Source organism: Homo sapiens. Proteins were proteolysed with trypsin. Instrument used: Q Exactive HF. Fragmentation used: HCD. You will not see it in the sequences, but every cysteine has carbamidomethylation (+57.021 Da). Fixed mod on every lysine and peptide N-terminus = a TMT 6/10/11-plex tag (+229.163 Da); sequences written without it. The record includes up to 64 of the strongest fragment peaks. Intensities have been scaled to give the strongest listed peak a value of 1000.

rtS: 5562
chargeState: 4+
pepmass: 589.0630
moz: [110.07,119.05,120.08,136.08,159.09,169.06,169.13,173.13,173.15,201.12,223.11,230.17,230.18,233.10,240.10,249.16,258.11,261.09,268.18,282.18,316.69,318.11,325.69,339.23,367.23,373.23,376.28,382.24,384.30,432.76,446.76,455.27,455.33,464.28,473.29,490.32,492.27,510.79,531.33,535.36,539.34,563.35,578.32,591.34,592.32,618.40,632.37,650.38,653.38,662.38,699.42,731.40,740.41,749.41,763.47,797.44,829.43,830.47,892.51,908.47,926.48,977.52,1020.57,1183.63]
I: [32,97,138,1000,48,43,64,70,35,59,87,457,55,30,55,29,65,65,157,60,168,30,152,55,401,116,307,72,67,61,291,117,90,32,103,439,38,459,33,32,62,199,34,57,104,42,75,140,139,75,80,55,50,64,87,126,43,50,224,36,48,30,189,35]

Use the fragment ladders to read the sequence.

For the precursor at m/z 589.0630 in charge state 4+, the neutral mass is 2352.223 Da.

Start at 19.018 (water plus a proton) and follow the y series from the C-terminus:
y1 376.28: +357.26 = K(+229.16)
y2 490.32: +114.04 = N
y3 653.38: +163.06 = Y
y4 740.41: +87.03 = S
y5 797.44: +57.03 = G
y6 926.48: +129.04 = E
Between the last y ion and the whole peptide (MH+): 1426.75 = a gap of unknown composition

Reading from the N-terminal end, the b series starts at a proton (1.007):
b1 367.23: +366.22 = H with the terminal +229.16
b2 464.28: +97.05 = P
b3 563.35: +99.07 = V
b4 650.38: +87.03 = S
b5 763.47: +113.09 = L/I
b6 892.51: +129.04 = E
b7 1020.57: +128.06 = Q
b8 1183.63: +163.06 = Y

Joining the ladders at b 1183.63 and y 926.48: 244.13 = tentatively F + P, or L/I + M, order unknown

Combined: HPVSLEQY[244.13 Da]EGSYNK. These steps give only the mass of each gap. L stands for leucine or isoleucine, which have the same mass.

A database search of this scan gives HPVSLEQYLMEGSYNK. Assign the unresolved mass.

244.13 Da is LM, whose residues add up to 244.125.
Its calculated mass is 2352.219 Da, and the precursor gives 2352.223.

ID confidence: 99%
Fragment ions:
| m/z | ion |
|---|---|
| 136.08 | Y immonium |
| 510.79 | b7(2+) |
| 230.17 | intact tag |
| 490.32 | y2 |
| 367.23 | b1 |
| 376.28 | y1 |
| 446.76 | b6(2+) |
| 892.51 | b6 |
| 563.35 | b3 |
| 1020.57 | b7 |
| 316.69 | b4-H2O(2+) |
| 325.69 | b4(2+) |
| 650.38 | b4 |
| 653.38 | y3 |
| 797.44 | y5 |
| 373.23 | b5-H2O(2+) |
| 592.32 | b8(2+) |
| 473.29 | y2-NH3 |
| 763.47 | b5 |
| 632.37 | b4-H2O |
| 382.24 | b5(2+) |
| 173.13 | int(SL-CO) |
| 258.11 | int(EQ) |
| 261.09 | int(ME) |
| 282.18 | b3(2+) |
| 201.12 | int(SL) |
| 240.10 | int(EQ-H2O) |
| 339.23 | a1 |
| 740.41 | y4 |
| 926.48 | y6 |
| 908.47 | y6-H2O |
| 1183.63 | b8 |
| 110.07 | H immonium |
| 535.36 | a3 |
| 464.28 | b2 |
| 233.10 | int(ME-CO) |
| 318.11 | int(MEG) |